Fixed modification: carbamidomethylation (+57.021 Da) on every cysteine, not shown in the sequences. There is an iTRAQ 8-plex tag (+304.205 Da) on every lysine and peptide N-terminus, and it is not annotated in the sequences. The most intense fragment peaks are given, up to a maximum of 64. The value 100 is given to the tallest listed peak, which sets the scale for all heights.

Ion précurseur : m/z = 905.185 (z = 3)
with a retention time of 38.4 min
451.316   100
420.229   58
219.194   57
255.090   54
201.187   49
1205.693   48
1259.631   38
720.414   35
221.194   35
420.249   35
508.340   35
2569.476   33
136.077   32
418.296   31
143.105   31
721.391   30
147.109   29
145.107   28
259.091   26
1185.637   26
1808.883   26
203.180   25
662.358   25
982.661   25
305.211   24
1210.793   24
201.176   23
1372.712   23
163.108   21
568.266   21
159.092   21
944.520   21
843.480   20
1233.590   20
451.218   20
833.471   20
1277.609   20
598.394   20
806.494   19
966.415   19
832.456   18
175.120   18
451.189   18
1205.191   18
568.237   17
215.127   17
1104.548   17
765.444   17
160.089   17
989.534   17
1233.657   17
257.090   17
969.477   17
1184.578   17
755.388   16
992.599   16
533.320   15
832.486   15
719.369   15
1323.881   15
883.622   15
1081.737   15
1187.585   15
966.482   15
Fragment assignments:
whole tag 305.211
y1 451.316
b2 533.320
b3 662.358
b5 832.486
y2 883.622
y4 1081.737
y5 1210.793
b10-H2O 1259.631
y6 1323.881
b11-H2O 1372.712
Top candidate: DLEGLTEGASIIEVVKK
Confidence: secure
Mods: only the fixed ones; Theoretical neutral mass: 2712.6041 Da; Bond coverage: 8 of 16; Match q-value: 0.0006; Observed mass: 2712.533 Da

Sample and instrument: Source species: Arachis hypogaea. Sample details: run type: fraction series; material: shell; extract: high-pH reversed-phase peptide fraction; itraq channels: mixed treatment conditions. The sample was digested using trypsin. Instrument of acquisition: TripleTOF 5600.